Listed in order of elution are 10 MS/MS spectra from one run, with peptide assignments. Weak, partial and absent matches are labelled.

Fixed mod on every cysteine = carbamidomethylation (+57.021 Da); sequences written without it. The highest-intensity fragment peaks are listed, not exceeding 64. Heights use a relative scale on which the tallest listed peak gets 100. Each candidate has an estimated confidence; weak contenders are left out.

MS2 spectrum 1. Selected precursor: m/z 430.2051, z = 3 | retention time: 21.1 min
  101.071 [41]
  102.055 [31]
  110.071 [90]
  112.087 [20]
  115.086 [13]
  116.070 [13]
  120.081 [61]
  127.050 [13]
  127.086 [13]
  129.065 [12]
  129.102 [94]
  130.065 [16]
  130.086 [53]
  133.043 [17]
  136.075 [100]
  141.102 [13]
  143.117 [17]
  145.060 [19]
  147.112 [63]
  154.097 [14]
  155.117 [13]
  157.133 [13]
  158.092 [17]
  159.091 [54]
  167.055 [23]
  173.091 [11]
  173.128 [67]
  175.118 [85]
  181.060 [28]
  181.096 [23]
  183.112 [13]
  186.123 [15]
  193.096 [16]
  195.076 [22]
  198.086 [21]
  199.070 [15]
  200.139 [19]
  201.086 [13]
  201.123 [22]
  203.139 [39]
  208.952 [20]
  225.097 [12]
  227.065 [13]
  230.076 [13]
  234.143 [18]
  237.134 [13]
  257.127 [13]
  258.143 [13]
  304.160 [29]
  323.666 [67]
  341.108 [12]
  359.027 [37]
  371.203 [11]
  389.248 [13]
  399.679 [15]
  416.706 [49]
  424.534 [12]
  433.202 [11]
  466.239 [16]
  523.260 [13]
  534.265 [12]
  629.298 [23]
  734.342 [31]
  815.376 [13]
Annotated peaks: 175.118 y1+, 304.160 y2+, 433.202 y3+, 323.666 y5++, 416.706 y6++, 466.239 y7++, 523.260 y8++, 158.092 y1-NH3+, 629.298 y5-NH3+, 815.376 y6-NH3+, 227.065 b2-NH3+, 341.108 b3-NH3+, 101.071 a1+, 102.055 Imm-E, 112.087 Imm-R-NH3, 159.091 Imm-W
Proposed peptide: QDNVWGREER (confidence 99%)
Modified residues: none
Theoretical neutral mass: 1287.5956 Da
Precursor mass error: -1.7 ppm
Observed mass: 1287.593 Da

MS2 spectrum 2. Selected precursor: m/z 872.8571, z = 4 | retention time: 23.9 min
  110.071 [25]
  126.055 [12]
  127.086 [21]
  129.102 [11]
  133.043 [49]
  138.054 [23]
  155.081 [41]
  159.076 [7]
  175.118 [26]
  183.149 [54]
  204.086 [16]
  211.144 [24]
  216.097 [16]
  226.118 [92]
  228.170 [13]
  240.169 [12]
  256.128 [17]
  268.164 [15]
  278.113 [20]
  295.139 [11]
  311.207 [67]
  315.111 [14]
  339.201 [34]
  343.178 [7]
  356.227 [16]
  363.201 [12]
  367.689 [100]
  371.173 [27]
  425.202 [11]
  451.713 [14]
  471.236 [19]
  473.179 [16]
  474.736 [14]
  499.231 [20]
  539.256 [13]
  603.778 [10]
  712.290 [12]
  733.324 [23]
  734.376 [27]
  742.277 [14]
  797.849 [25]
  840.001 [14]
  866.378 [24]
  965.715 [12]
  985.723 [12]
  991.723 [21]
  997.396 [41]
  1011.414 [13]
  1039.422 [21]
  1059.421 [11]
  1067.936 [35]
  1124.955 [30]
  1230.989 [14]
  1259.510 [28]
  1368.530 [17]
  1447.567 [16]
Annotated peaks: 175.118 y1+, 734.376 y6+, 367.689 y6++, 425.202 y7++, 474.736 y8++, 539.256 y9++, 603.778 y10++, 733.324 y12++, 797.849 y13++, 866.378 y14++, 1039.422 y17++, 1067.936 y18++, 712.290 y18+++, 1124.955 y19++, 1230.989 y21++, 1259.510 y22++, 840.001 y22+++, 997.396 y27+++, 226.118 b3+, 339.201 b4+, 499.231 b5+, 1059.421 y18-NH3++, 311.207 a4+, 471.236 a5+, 127.086 internal-GP-CO, 155.081 internal-GP, 159.076 internal-GT, 183.149 internal-PL-CO, 211.144 internal-PL, 216.097 internal-GTG, 256.128 internal-PGT, 268.164 internal-GPL, 315.111 internal-CPG, 371.173 internal-PLC, 473.179 internal-PGTGC, 110.071 Imm-H, 133.043 Imm-C(cam)
Proposed peptide: AGPLCPGTGCGPDNGGCEHECVEEVDGRVSCR (confidence 99%)
Modified residues: only the fixed ones
Theoretical neutral mass: 3487.4068 Da
Precursor mass error: -2.1 ppm
Observed mass: 3487.399 Da

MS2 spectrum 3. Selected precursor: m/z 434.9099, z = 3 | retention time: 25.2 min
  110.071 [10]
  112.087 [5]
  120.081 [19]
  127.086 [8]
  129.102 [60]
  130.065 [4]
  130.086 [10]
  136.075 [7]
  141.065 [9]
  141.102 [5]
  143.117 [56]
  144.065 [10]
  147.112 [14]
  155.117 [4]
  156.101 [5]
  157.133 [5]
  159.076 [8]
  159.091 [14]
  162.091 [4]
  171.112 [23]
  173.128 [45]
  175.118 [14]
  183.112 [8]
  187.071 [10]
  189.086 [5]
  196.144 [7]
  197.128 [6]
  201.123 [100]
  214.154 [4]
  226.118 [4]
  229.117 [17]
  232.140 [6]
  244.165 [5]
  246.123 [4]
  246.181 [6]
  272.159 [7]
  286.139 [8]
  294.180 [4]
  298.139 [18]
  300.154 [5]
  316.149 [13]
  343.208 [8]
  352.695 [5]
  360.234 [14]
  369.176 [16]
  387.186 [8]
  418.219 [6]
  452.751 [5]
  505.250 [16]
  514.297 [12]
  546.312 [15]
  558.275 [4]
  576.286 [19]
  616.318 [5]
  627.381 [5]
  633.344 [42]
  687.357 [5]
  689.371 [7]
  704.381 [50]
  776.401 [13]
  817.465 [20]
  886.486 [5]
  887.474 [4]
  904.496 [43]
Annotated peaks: 147.112 y1+, 360.234 y3+, 546.312 y4+, 633.344 y5+, 704.381 y6+, 352.695 y6++, 817.465 y7+, 904.496 y8+, 452.751 y8++, 171.112 b2+, 286.139 b3+, 129.102 y1-H2O+, 130.086 y1-NH3+, 343.208 y3-NH3+, 616.318 y5-NH3+, 687.357 y6-NH3+, 886.486 y8-H2O+, 887.474 y8-NH3+, 143.117 a2+, 272.159 internal-SLA, 298.139 internal-DIS-H2O, 300.154 internal-ADI, 316.149 internal-DIS, 387.186 internal-ADIS, 112.087 Imm-R-NH3, 159.091 Imm-W
Proposed peptide: VADISLASWGRK (confidence 99%)
Modified residues: none
Theoretical neutral mass: 1301.7092 Da
Precursor mass error: -1.0 ppm
Observed mass: 1301.708 Da

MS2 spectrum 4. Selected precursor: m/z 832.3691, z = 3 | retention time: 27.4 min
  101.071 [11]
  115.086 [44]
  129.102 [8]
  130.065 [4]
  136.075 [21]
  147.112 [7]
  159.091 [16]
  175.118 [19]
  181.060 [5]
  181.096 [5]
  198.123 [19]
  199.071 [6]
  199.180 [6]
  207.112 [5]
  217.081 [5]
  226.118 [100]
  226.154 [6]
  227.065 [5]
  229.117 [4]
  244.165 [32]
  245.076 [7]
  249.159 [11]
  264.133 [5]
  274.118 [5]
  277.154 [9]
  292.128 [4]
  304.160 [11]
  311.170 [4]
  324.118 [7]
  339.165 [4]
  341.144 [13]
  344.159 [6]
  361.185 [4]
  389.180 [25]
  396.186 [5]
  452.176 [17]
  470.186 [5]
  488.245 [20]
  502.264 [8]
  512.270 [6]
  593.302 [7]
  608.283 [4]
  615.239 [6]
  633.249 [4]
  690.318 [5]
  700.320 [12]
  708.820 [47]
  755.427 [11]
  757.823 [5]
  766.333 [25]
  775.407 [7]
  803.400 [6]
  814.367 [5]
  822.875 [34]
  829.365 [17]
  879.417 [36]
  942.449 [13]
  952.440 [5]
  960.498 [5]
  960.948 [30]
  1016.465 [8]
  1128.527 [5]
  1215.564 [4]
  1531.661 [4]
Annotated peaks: no assignments
Proposed peptide: not identified
Observed mass: 2494.085 Da

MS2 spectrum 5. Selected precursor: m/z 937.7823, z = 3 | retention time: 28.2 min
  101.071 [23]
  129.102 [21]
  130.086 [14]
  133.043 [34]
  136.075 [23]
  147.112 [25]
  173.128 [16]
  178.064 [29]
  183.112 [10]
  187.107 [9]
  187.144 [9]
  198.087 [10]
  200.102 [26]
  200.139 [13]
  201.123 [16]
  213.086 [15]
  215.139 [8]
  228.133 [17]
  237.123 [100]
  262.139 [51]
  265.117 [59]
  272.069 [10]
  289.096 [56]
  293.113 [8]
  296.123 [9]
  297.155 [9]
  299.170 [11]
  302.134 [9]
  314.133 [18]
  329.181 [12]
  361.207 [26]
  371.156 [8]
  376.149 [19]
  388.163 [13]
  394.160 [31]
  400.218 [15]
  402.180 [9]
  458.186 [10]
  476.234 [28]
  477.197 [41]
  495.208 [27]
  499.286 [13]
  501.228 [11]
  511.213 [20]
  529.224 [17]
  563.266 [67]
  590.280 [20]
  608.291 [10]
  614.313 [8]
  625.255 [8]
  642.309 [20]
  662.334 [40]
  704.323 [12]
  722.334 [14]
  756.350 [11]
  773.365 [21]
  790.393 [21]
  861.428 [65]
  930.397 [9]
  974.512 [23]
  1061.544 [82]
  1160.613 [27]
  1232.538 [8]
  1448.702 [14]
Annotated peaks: 147.112 y1+, 262.139 y2+, 361.207 y3+, 476.234 y4+, 563.266 y5+, 662.334 y6+, 790.393 y7+, 861.428 y8+, 974.512 y9+, 1061.544 y10+, 1160.613 y11+, 1448.702 y13+, 265.117 b2+, 394.160 b3+, 495.208 b4+, 608.291 b5+, 722.334 b6+, 129.102 y1-H2O+, 130.086 y1-NH3+, 773.365 y7-NH3+, 376.149 b3-H2O+, 477.197 b4-H2O+, 590.280 b5-H2O+, 704.323 b6-H2O+, 1232.538 b12-H2O+, 237.123 a2+, 173.128 internal-SL-CO, 183.112 internal-SL-H2O, 187.107 internal-VS, 187.144 internal-TI-CO, 200.102 internal-AQ, 200.139 internal-IN-CO, 201.123 internal-SL, 215.139 internal-TI, 228.133 internal-IN, 289.096 internal-CQ, 293.113 internal-YE, 296.123 internal-PTD-H2O, 299.170 internal-AQV, 302.134 internal-VSD, 314.133 internal-PTD, 329.181 internal-TIN, 371.156 internal-PTDG, 388.163 internal-CQV, 400.218 internal-SLAQ, 402.180 internal-ICQ, 458.186 internal-PTDGS, 529.224 internal-PTDGSA, 101.071 Imm-Q, 133.043 Imm-C(cam), 136.075 Imm-Y
Proposed peptide: TYETINPTDGSAICQVSLAQVSDVDK (confidence 99%)
Modified residues: only the fixed ones
Theoretical neutral mass: 2810.3280 Da
Precursor mass error: -1.0 ppm
Observed mass: 2810.325 Da

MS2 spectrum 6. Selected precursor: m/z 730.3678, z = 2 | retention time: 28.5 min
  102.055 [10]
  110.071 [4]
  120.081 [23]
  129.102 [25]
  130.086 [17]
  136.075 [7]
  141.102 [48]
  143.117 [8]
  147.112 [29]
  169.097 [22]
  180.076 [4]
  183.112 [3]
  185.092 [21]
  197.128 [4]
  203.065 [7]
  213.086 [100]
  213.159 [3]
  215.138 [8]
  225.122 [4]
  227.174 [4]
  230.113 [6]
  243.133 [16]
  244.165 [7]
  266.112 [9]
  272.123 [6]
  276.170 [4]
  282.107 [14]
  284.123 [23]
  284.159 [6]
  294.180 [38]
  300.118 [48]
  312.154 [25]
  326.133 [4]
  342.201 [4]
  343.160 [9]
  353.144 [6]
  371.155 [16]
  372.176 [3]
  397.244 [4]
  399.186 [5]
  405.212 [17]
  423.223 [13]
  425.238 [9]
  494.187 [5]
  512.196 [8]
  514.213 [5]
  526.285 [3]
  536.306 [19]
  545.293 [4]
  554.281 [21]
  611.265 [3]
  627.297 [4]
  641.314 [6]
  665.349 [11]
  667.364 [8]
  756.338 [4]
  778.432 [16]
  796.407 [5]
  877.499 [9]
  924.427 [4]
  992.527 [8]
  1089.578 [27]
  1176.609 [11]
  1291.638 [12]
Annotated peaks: 147.112 y1+, 294.180 y2+, 423.223 y3+, 536.306 y4+, 665.349 y5+, 778.432 y6+, 877.499 y7+, 992.527 y8+, 1089.578 y9+, 545.293 y9++, 1176.609 y10+, 1291.638 y11+, 169.097 b2+, 284.123 b3+, 371.155 b4+, 924.427 b9+, 129.102 y1-H2O+, 130.086 y1-NH3+, 276.170 y2-H2O+, 405.212 y3-H2O+, 266.112 b3-H2O+, 353.144 b4-H2O+, 141.102 a2+, 343.160 a4+, 185.092 internal-SP, 203.065 internal-DS, 213.086 internal-PD, 213.159 internal-VL, 215.138 internal-LE-CO, 225.122 internal-LE-H2O, 243.133 internal-LE, 282.107 internal-PDS-H2O, 300.118 internal-PDS, 312.154 internal-PDV, 342.201 internal-VLE, 372.176 internal-EIE, 399.186 internal-SPDV, 425.238 internal-PDVL, 512.196 internal-PDSPD, 554.281 internal-PDVLE, 611.265 internal-PDSPDV, 667.364 internal-PDVLEI, 102.055 Imm-E, 120.081 Imm-F
Proposed peptide: APDSPDVLEIEFK (confidence 99%)
Modified residues: none
Theoretical neutral mass: 1458.7242 Da
Precursor mass error: -2.2 ppm
Observed mass: 1458.721 Da

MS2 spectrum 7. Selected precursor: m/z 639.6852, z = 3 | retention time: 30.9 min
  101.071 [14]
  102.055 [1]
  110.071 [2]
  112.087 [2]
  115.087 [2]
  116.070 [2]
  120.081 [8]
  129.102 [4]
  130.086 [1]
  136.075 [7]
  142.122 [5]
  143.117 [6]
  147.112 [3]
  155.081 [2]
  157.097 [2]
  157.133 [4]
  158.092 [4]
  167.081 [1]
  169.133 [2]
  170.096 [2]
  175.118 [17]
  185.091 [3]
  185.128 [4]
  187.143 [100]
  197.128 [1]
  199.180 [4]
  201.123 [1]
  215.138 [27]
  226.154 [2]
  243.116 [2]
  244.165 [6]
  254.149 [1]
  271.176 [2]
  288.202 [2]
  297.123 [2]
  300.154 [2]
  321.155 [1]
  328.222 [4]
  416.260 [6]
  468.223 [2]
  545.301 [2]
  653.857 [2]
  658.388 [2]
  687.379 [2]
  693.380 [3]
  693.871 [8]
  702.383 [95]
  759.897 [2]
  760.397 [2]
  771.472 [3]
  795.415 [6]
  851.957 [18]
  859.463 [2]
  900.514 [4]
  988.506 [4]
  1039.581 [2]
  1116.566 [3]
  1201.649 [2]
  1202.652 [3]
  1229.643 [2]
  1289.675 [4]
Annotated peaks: 175.118 y1+, 288.202 y2+, 416.260 y3+, 545.301 y4+, 658.388 y5+, 771.472 y6+, 900.514 y7+, 653.857 y10++, 702.383 y11++, 759.897 y12++, 795.415 y13++, 851.957 y14++, 215.138 b2+, 328.222 b3+, 158.092 y1-NH3+, 271.176 y2-NH3+, 1039.581 y8-NH3+, 1202.652 y9-NH3+, 1289.675 y10-NH3+, 693.380 y11-H2O++, 693.871 y11-NH3++, 197.128 b2-H2O+, 187.143 a2+, 157.097 internal-PS-CO, 157.133 internal-LA-CO, 167.081 internal-PS-H2O, 185.091 internal-PS, 185.128 internal-LA, 300.154 internal-LAD, 101.071 Imm-Q, 102.055 Imm-E, 112.087 Imm-R-NH3, 136.075 Imm-Y, 760.397 y12++ isotope
Proposed peptide: TLLADPSYRELIEQLR (confidence 99%)
Modified residues: none
Theoretical neutral mass: 1916.0367 Da
Precursor mass error: -1.5 ppm
Observed mass: 1916.034 Da

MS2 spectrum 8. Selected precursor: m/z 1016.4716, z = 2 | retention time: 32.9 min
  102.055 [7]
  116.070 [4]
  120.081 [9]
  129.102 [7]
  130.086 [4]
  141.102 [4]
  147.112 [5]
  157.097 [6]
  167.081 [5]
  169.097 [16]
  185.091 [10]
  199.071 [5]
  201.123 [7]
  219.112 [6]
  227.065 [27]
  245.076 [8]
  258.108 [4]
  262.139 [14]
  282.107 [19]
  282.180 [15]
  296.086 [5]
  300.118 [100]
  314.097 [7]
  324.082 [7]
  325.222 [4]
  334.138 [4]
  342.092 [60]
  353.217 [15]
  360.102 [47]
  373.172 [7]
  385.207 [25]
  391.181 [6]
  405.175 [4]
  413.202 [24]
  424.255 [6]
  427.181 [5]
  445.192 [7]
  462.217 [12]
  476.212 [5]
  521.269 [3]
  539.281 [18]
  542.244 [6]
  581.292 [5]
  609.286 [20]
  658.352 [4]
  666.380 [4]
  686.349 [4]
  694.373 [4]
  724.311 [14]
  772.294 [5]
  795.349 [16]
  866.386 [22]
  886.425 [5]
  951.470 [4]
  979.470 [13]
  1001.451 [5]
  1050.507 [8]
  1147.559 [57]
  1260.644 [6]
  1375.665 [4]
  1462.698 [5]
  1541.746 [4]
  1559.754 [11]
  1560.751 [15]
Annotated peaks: 147.112 y1+, 262.139 y2+, 391.181 y3+, 462.217 y4+, 609.286 y5+, 724.311 y6+, 795.349 y7+, 866.386 y8+, 979.470 y9+, 1050.507 y10+, 1147.559 y11+, 1260.644 y12+, 1375.665 y13+, 1462.698 y14+, 1559.754 y15+, 245.076 b2+, 360.102 b3+, 772.294 b7+, 129.102 y1-H2O+, 130.086 y1-NH3+, 373.172 y3-H2O+, 445.192 y4-NH3+, 1541.746 y15-H2O+, 227.065 b2-H2O+, 342.092 b3-H2O+, 102.055 a1+, 141.102 internal-PA-CO, 157.097 internal-PS-CO, 167.081 internal-PS-H2O, 169.097 internal-PA, 185.091 internal-PS, 219.112 internal-FA, 258.108 internal-AAD, 282.107 internal-PSD-H2O, 282.180 internal-LPA, 300.118 internal-PSD, 334.138 internal-ADF, 353.217 internal-PALA, 405.175 internal-AADF, 413.202 internal-DLPS, 424.255 internal-PALAA, 539.281 internal-PALAAD, 581.292 internal-PSDLPA, 120.081 Imm-F, 1560.751 y15+ isotope
Proposed peptide: EDDLPSDLPALAADFAEDK (confidence 99%)
Modified residues: none
Theoretical neutral mass: 2030.9320 Da
Precursor mass error: -1.7 ppm
Observed mass: 2030.929 Da

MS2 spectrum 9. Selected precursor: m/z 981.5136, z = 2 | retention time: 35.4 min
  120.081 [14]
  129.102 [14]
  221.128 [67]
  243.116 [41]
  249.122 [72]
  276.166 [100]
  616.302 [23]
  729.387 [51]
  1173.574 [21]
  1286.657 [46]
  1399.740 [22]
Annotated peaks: 276.166 y2+, 616.302 y6+, 729.387 y7+, 1173.574 y11+, 1286.657 y12+, 1399.740 y13+, 249.122 b2+, 221.128 a2+, 120.081 Imm-F
Proposed peptide: TFVSQIIDTLDIGPADTR (confidence 90%)
Modified residues: none
Theoretical neutral mass: 1961.0106 Da
Precursor mass error: +1.1 ppm
Observed mass: 1961.013 Da

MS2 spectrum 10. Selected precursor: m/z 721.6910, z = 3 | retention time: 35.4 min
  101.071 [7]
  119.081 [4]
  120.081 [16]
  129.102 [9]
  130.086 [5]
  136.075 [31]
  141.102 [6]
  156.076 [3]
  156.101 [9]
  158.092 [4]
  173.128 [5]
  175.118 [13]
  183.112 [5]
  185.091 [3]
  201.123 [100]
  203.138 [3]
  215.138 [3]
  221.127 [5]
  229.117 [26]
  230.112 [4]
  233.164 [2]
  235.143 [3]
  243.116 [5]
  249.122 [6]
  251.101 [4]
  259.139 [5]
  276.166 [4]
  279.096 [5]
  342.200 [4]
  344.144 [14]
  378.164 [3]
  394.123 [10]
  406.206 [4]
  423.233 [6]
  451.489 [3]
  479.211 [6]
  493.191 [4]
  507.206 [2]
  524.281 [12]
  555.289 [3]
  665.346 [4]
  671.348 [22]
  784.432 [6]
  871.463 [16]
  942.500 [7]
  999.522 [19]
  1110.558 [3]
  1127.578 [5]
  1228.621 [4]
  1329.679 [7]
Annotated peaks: no assignments
Proposed peptide: unassigned
Observed mass: 2162.051 Da

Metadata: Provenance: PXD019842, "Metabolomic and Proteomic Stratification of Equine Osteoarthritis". The sample was obtained from Equus caballus. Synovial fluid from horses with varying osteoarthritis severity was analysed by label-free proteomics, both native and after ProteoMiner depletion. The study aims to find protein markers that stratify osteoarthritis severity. Experimental condition: material: synovial fluid; extract: ProteoMiner depleted. Proteins were cut into peptides with trypsin. Spectra from Q Exactive.